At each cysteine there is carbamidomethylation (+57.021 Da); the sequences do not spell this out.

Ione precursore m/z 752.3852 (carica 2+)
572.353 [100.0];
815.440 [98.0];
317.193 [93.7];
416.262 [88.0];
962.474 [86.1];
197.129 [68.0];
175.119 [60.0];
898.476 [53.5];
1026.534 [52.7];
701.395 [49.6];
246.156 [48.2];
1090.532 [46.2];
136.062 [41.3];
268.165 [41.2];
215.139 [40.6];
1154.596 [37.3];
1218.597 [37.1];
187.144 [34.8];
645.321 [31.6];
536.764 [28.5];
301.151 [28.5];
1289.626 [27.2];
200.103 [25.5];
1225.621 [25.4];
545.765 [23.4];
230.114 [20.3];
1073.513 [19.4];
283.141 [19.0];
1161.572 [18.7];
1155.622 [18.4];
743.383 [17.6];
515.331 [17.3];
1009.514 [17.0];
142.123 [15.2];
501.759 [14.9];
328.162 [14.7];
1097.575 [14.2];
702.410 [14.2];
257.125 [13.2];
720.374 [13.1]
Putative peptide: LTAGAQM[+15.9949]NEGVVAAR
ID confidence: firm
Next best: nothing close
Formula: C61H106N20O22S | Calculated mass: 1502.7511 Da | Precursor error: +3.1 ppm | Backbone bonds with an ion: 13 of 14 | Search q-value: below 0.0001 | Protein match: Dihydroorotase (pyrC, Q0RF78) | Location: 187-201 | Organism: Frankia alni | Residues the ladder does not order: L1-T2
Annotated peaks: 175.119 [y1], 187.144 [a2], 197.129 [b2-H2O], 200.103 [internal AQ], 215.139 [b2], 230.114 [internal TAG], 246.156 [y2], 257.125 [internal GAQ], 268.165 [b3-H2O], 301.151 [internal TAGA], 317.193 [y3], 328.162 [internal AGAQ], 416.262 [y4], 515.331 [y5], 536.764 [y10-H2O++], 545.765 [y10++], 572.353 [y6], 645.321 [y13++], 701.395 [y7], 743.383 [prec-H2O++], 815.440 [y8], 898.476 [y9-CH4SO], 962.474 [y9], 1026.534 [y10-CH4SO], 1073.513 [y10-NH3], 1090.532 [y10], 1097.575 [y11-CH4SO], 1154.596 [y12-CH4SO], 1161.572 [y11], 1218.597 [y12], 1289.626 [y13]

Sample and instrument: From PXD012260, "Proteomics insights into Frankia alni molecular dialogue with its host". Material from Frankia alni ACN14a was analysed. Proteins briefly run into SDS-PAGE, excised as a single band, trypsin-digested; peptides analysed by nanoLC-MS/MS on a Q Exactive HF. Recorded for this sample: strain: ACN14a. Peptides were produced with trypsin as the protease.